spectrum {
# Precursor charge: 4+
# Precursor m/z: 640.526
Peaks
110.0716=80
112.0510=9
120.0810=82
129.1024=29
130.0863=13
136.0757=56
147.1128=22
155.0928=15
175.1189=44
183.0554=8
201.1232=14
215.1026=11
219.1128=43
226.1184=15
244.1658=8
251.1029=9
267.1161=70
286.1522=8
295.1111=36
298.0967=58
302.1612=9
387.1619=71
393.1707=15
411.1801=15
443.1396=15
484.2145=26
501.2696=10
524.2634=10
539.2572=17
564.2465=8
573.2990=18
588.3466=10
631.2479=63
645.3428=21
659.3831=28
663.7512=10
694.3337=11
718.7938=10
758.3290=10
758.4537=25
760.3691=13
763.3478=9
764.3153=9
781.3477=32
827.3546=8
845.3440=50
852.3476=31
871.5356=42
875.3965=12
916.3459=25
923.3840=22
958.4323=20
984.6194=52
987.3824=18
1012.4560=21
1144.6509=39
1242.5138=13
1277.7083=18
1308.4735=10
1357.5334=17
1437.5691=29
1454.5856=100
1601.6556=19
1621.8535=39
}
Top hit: RDDPM(+15.99)VDLFPDDDHDDNRNNK
Match confidence: confident
Other candidates: none close
Modified residues: oxidation on M5; Molecular formula: C103H155N33O42S; Matched intensity: 46%; Observed mass: 2558.075 Da; Order not shown by the fragments: R1-D3, V6-D7, N17-N20
Peak identities:
mz,ion
1454.5856,y12
120.0810,Imm-F
110.0716,Imm-H
387.1619,b3
631.2479,b5
845.3440,b7
781.3477,b7-CH4SO
1437.5691,y12-NH3
129.1024,y1-H2O
484.2145,b4
147.1128,y1
645.3428,y5
1012.4560,y8
958.4323,b8
1601.6556,y13
1357.5334,y11
443.1396,int. PDDD
1242.5138,y10
760.3691,y6
130.0863,y1-NH3
875.3965,y7
215.1026,int. VD
718.7938,y12-H2O 2+
564.2465,y9 2+

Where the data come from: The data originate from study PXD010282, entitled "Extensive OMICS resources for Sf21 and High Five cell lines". The study covers Spodoptera frugiperda and Trichoplusia ni. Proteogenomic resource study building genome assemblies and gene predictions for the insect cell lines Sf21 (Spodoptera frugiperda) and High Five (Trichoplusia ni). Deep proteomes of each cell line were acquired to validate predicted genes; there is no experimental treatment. Sample conditions: strain: Sf21; material: cells; extract: tryptic peptides, high pH reversed-phase prefractionated; method: MaxQuant Andromeda peak list, HCD FTMS. The digestion used trypsin. Note that fragments of known charge are reported as if singly charged.